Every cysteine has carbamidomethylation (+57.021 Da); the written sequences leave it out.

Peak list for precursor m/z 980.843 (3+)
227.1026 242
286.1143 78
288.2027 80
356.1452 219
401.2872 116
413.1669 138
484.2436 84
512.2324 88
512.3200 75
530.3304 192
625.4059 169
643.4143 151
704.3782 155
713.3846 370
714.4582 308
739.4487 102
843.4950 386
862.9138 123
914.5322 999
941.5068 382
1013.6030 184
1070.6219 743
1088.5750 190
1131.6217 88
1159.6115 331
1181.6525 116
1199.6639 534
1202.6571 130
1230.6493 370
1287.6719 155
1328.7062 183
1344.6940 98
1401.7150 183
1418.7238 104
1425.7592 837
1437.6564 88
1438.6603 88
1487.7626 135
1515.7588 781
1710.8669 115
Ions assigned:
m/z 288.2027: y(2) +LR
m/z 401.2872: y(3) +L
m/z 530.3304: y(4) +E
m/z 643.4143: y(5) +I
m/z 714.4582: y(6) +A
m/z 843.4950: y(7) +E
m/z 914.5322: y(8) +A
m/z 1013.6030: y(9) +V
m/z 1070.6219: y(10) +G
m/z 1199.6639: y(11) +E
m/z 1328.7062: y(12) +E
m/z 1425.7592: y(13) +P
m/z 713.3846: y(13) 2+
m/z 1710.8669: y(17)
m/z 512.3200: b(4)
m/z 625.4059: b(5) +I
m/z 739.4487: b(6) +N
m/z 941.5068: b(8) +SD
m/z 1088.5750: b(9) +F
m/z 1159.6115: b(10) +A
m/z 1230.6493: b(11) +A
m/z 1287.6719: b(12) +G
m/z 1344.6940: b(13) +G
m/z 1401.7150: b(14) +G
m/z 1515.7588: b(15) +N
m/z 1181.6525: y(11)-H2O
m/z 704.3782: y(13)-H2O 2+
m/z 862.9138: b(17)-NH3 2+
m/z 1131.6217: a(10)
m/z 1202.6571: a(11)
m/z 1487.7626: a(15)
m/z 227.1026: int. PE
m/z 286.1143: int. GGGN
m/z 356.1452: int. PEE
m/z 413.1669: int. PEEG
m/z 512.2324: int. PEEGV
Shortlist:
  LRELINSDFAAGGGNPEEGVAEAIELLR (confidence 0.99)
Modifications: none
Monoisotopic mass: 2939.4989 Da
Backbone bonds with an ion: 22 of 27
Precursor neutral mass: 2939.507 Da
Order taken from the database: L1-L4, S7-D8, L27-R28

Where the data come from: Sample organism: Frankia alni ACN14a. Recorded for this sample: strain: ACN14a. The enzyme used for digestion was trypsin. The mass spectrometer was Q Exactive.